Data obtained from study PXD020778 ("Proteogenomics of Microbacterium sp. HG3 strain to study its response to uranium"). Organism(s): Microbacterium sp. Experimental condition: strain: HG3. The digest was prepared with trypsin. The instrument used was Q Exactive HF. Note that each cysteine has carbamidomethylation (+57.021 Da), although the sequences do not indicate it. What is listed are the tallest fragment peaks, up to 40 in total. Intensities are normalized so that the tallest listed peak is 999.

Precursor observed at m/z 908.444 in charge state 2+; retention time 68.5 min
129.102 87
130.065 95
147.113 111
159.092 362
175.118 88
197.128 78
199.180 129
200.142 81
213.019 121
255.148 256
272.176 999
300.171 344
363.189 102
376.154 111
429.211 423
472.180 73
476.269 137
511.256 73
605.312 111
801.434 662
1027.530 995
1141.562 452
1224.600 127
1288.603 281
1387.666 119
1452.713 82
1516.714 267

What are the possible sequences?
WIEVM[Oxidation]NPEPVELTDK
How sure: 0.99

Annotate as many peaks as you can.
mz,ion
147.113,y1
363.189,y3
476.269,y4
605.312,y5
801.434,y7
1027.530,y9
1141.562,y10
1288.603,y11
1387.666,y12
1516.714,y13
300.171,b2
429.211,b3
129.102,y1-H2O
1224.600,y11-CH4SO
1452.713,y13-CH4SO
272.176,a2
197.128,internal-PV
376.154,internal-EVM[Oxidation]
159.092,imm. W

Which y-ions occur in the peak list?
y1, y3, y4, y5, y7, y9, y10, y11, y12 and y13.